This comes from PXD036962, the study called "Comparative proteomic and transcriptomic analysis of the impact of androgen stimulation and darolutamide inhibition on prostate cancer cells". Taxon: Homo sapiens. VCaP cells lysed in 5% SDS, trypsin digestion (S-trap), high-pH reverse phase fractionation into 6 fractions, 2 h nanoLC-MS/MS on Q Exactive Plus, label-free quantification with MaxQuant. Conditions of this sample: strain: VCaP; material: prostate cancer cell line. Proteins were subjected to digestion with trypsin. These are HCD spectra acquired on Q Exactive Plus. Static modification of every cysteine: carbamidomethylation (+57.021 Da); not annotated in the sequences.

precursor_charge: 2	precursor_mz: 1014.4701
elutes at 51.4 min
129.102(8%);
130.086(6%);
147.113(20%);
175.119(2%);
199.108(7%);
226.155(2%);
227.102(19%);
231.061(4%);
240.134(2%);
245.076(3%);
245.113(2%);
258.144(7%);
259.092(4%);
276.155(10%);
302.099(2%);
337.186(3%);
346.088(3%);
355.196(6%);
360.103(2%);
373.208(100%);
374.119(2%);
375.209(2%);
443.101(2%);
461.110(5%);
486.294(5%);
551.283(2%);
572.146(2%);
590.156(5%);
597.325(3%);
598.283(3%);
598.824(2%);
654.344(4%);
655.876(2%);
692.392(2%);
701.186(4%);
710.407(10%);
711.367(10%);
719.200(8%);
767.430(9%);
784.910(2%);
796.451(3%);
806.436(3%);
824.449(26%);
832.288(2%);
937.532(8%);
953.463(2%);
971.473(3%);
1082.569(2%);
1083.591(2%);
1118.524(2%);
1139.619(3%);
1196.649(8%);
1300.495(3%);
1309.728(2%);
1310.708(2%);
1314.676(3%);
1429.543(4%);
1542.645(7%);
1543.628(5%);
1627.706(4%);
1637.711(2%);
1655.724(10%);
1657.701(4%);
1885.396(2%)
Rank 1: DDDDEEIGGPKEELIPEK
Confidence: 99%
Runners-up: -
Chemical formula: C85H134N20O37
Monoisotopic mass: 2026.9219 Da
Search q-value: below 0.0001
Taxon: Homo sapiens
Residues the ladder does not order: G9-E13
What each peak is: {"373.208": "y3", "147.113": "y1", "227.102": "internal PE", "710.407": "y6-H2O", "276.155": "y2", "1655.724": "b15", "719.200": "b6", "1196.649": "y11", "129.102": "y1-H2O", "258.144": "y2-H2O", "199.108": "internal PE-CO", "1542.645": "b14", "130.086": "y1-NH3", "355.196": "y3-H2O", "486.294": "y4", "590.156": "b5", "461.110": "b4", "1429.543": "b13", "231.061": "b2", "259.092": "internal EE", "701.186": "b6-H2O", "346.088": "b3", "597.325": "internal PKEEL", "245.076": "internal DE", "1139.619": "y10", "226.155": "internal PK", "443.101": "b4-H2O", "572.146": "b5-H2O", "832.288": "b7", "374.119": "internal DEE", "1309.728": "y12", "360.103": "internal DDE", "1637.711": "b15-H2O", "598.824": "y11++"}